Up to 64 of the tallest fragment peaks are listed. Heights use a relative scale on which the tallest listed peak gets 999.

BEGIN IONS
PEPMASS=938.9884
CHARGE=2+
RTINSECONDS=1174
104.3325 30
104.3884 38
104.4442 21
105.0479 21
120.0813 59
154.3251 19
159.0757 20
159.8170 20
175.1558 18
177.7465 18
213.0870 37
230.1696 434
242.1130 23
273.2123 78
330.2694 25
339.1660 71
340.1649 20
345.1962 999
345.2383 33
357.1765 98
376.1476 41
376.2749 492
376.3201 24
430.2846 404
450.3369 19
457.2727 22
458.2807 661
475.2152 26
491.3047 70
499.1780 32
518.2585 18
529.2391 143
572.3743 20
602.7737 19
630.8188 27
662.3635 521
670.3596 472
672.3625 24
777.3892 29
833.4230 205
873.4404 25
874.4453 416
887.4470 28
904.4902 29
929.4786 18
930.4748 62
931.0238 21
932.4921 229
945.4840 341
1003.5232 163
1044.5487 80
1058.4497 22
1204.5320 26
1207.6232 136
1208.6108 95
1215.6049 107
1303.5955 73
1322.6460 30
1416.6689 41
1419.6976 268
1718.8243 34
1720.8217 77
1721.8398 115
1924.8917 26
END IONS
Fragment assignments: 376.2749: y1 +K[TMT6plex] | 491.3047: y2 +D | 662.3635: y4 +GN | 777.3892: y5 +D | 874.4453: y6 +P | 945.4840: y7 +A | 1044.5487: y8 +V | 1207.6232: y9 +Y | 1322.6460: y10 +D | 1419.6976: y11 +P | 345.1962: b1 +[TMT6plex]-D | 458.2807: b2 +I | 670.3596: b4 +PD | 833.4230: b5 +Y | 932.4921: b6 +V | 1003.5232: b7 +A | 1215.6049: b9 +PD | 430.2846: a2 | 904.4902: a6 | 930.4748: p-NH3 2+ | 213.0870: int. PD | 376.1476: int. PDY | 475.2152: int. PDYV | 499.1780: int. PDGND | 230.1696: tag ion
Peptide call: [TMT6plex]-DIPDYVAPDGNDK[TMT6plex]
Confidence: 99%
Formula: C77[13C]8H131N17[15N]2O28
From protein: Small ribosomal subunit protein uS4 (rpsD, A0A222EZU8)
Organism: Qipengyuania flava
Order not shown by the fragments: G10-N11

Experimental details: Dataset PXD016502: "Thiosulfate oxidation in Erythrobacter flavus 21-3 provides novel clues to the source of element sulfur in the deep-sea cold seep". The analysed material came from Qipengyuania flava. Cells lysed in 8 M urea with sonication, reduced, alkylated and digested with trypsin; TMT labelled; high-pH reversed-phase fractionation into 18 fractions; nanoLC-MS/MS on a Q Exactive Plus with an EASY-nLC 1000. Recorded for this sample: strain: 21-3; genome: CP032228; material: cells; genotype: wild type; medium: 2216E marine broth in artificial seawater. The peptides come from proteins digested with trypsin. Acquisition details: instrument Q Exactive Plus, fragmentation HCD.